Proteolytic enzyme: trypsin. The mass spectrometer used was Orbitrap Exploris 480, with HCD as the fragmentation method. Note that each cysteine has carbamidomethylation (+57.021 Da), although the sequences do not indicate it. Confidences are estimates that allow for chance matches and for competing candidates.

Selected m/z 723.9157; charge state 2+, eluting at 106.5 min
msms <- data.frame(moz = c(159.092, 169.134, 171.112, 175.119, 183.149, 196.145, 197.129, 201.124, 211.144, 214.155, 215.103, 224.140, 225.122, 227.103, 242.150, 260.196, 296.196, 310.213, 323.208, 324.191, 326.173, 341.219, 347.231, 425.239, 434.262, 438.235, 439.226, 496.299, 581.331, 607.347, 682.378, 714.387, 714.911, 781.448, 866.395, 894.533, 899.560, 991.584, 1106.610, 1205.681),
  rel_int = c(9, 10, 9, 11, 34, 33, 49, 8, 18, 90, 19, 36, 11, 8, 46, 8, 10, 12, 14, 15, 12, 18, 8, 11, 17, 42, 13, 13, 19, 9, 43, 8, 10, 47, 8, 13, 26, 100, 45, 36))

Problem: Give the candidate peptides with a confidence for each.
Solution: QLVDPIVTFSSIK - near certain

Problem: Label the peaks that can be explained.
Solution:
- internal-PI-CO, 183.149
- internal-VT, 201.124
- internal-PI, 211.144
- a2, 214.155
- internal-VD, 215.103
- b2-H2O, 224.140
- b2-NH3, 225.122
- b2, 242.150
- y2, 260.196
- internal-PIV, 310.213
- b3-H2O, 323.208
- b3-NH3, 324.191
- internal-DPI, 326.173
- b3, 341.219
- y3, 347.231
- internal-LVDP, 425.239
- y4, 434.262
- b4-H2O, 438.235
- y9^2, 496.299
- y5, 581.331
- y6, 682.378
- precursor-H2O^2, 714.911
- y7, 781.448
- y8, 894.533
- y9, 991.584
- y10, 1106.610
- y11, 1205.681

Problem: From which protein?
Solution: Thioredoxin domain-containing protein (A0A8R2AG19), residues 144 to 156.

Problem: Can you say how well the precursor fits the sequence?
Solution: The expected m/z is 723.9138, making the error +2.7 ppm.

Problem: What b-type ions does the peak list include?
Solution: b2 and b3.